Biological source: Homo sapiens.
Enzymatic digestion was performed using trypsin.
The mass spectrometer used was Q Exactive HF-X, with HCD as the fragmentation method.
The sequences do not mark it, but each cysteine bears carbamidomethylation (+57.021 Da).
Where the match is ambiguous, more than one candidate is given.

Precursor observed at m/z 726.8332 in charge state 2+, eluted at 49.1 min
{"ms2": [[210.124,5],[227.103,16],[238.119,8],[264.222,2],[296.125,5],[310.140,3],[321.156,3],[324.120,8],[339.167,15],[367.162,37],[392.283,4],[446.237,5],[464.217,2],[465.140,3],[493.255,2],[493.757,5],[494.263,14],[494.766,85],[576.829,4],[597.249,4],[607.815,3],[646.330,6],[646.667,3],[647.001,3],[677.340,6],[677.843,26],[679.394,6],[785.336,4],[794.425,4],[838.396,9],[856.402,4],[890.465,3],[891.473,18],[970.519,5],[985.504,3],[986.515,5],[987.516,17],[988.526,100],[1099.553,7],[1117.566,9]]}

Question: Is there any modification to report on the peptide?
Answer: Yes. Reportable: phosphorylation on S2 and a SILAC label on K14.

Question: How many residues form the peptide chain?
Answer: Its length is 14 residues.

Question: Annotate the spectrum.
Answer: {"264.222": "y2", "392.283": "y4", "679.394": "y7", "794.425": "y8", "891.473": "y9", "446.237": "y9 2+", "988.526": "y10", "494.766": "y10 2+", "1117.566": "y11", "607.815": "y12 2+", "465.140": "b4", "970.519": "y10-H2O", "1099.553": "y11-H2O", "238.119": "b3-H3PO4", "367.162": "b4-H3PO4", "464.217": "b5-H3PO4", "677.843": "parent-H3PO4 2+", "227.103": "int. PE", "310.140": "int. PPD", "597.249": "int. PPDSAE"}

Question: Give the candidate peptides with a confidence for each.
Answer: AS[Phospho]PEPPDSAEGALK[Label:2H(4)] 99%

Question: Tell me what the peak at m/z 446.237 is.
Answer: The ion observed at m/z 446.237 is y9 2+. It represents the last 9 residues (PDSAEGALK), charge 2+.